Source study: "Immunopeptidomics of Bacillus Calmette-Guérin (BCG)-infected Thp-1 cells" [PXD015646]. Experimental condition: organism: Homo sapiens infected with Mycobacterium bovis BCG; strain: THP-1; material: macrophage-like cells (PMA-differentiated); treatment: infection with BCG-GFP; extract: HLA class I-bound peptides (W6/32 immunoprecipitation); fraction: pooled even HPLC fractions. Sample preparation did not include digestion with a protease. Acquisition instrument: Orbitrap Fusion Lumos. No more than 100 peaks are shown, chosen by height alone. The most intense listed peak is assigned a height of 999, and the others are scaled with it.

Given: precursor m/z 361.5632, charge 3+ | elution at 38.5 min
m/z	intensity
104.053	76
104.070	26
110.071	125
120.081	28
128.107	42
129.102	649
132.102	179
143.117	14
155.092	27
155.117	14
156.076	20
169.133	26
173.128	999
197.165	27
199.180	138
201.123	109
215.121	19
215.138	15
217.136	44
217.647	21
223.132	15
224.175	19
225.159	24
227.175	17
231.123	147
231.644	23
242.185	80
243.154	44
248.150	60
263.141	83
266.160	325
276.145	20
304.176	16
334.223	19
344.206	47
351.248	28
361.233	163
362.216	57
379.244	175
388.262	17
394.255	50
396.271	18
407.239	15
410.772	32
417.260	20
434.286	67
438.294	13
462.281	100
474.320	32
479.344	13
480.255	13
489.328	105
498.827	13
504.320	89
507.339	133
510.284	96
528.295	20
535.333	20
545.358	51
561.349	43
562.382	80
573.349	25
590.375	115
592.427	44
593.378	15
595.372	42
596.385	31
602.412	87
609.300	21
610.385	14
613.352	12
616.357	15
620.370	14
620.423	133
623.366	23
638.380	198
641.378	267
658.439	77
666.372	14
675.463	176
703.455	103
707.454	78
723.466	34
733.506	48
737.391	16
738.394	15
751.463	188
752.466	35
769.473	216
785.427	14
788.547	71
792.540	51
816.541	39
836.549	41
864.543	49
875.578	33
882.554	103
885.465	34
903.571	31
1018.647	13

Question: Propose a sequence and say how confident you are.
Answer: SLIKHKIML, confident

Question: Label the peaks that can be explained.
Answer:
ion	m/z
Imm-M	104.05
Imm-H	110.07
y1	132.10
a2	173.13
b2	201.12
y2	263.14
int IKH	379.24
int KHK	394.26
b7 2+	410.77
y4	504.32
int IKHK	507.34
int HKIM	510.28
b5-H2O	561.35
y5	641.38
b6	707.45
y6	769.47
y7	882.55

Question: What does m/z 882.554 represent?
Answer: m/z 882.554 is due to y7, that is, the last 7 residues (IKHKIML), charge 1+.